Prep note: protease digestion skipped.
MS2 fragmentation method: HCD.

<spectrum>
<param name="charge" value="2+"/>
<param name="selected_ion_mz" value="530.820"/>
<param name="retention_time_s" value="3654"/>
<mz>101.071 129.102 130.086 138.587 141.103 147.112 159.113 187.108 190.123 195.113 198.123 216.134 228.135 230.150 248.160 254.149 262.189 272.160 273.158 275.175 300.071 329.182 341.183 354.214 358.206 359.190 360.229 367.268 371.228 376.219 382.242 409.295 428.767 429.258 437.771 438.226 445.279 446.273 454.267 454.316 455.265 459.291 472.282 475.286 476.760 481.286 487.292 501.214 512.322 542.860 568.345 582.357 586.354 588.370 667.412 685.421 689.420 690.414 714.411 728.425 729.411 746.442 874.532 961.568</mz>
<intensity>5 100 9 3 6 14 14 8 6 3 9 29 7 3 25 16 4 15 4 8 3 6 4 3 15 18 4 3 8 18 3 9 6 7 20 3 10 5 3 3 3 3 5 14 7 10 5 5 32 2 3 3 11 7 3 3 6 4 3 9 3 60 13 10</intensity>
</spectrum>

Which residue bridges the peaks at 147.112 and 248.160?
Spacing 101.048 -> threonine (T), residue mass 101.048.

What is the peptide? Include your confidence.
- VSKGTLVQTK (confidence 0.99)

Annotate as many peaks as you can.
129.102 → y1-H2O
746.442 → y7
216.134 → int. SK
248.160 → y2
437.771 → y8++
376.219 → y3
359.190 → y3-NH3
254.149 → int. GTL-H2O
358.206 → y3-H2O
272.160 → int. GTL
475.286 → y4
159.113 → a2
147.112 → y1
874.532 → y8
586.354 → b6
481.286 → y9++
961.568 → y9
198.123 → int. SK-H2O
728.425 → y7-H2O
130.086 → y1-NH3
187.108 → b2
371.228 → int. GTLV
429.258 → y8-NH3++
228.135 → b5-H2O++
588.370 → y5
689.420 → y6
428.767 → y8-H2O++
329.182 → int. VQT
472.282 → y9-H2O++
101.071 → imm. Q
273.158 → int. SKG
667.412 → b7-H2O
568.345 → b6-H2O
354.214 → b4-H2O
230.150 → y2-H2O
729.411 → y7-NH3
685.421 → b7
455.265 → b5-H2O

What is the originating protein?
Histone H1.4 (H1-4, P10412), residues 88 to 97; it is shared, with other genes numbering 4.